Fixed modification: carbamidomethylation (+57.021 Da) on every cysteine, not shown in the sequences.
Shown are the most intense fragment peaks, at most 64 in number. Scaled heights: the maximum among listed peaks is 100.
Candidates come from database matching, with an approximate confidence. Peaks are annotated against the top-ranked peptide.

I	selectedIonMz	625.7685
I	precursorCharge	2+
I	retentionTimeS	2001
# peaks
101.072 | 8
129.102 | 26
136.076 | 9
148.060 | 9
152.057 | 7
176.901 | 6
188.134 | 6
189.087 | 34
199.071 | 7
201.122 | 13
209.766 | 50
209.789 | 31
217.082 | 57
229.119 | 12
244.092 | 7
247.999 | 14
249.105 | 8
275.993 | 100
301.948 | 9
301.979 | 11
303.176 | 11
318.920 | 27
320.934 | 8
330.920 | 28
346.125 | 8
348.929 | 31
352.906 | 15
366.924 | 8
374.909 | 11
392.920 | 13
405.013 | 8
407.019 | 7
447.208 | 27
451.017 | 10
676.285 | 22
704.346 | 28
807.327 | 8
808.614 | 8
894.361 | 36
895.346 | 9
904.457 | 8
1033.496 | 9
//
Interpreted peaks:
894.36 → y8
676.29 → y6
201.12 → a2
229.12 → b2
303.18 → y3
807.33 → y7
101.07 → Q immonium
Candidate peptides: {"LDQSMDEEAGR": 0.90}
PTMs: none; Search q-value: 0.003; Measured neutral mass: 1249.522 Da; Residues whose order the peaks leave open: L1-D2, D6-E8, A9-R11

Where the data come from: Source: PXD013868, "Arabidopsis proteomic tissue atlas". Source organism: Arabidopsis thaliana. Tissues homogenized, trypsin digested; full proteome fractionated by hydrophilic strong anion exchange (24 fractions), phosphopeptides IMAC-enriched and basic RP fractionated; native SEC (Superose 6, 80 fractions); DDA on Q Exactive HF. Experimental condition: strain: Columbia-0; genotype: wild type. Digestion: trypsin. Instrument and fragmentation method: Q Exactive HF, HCD.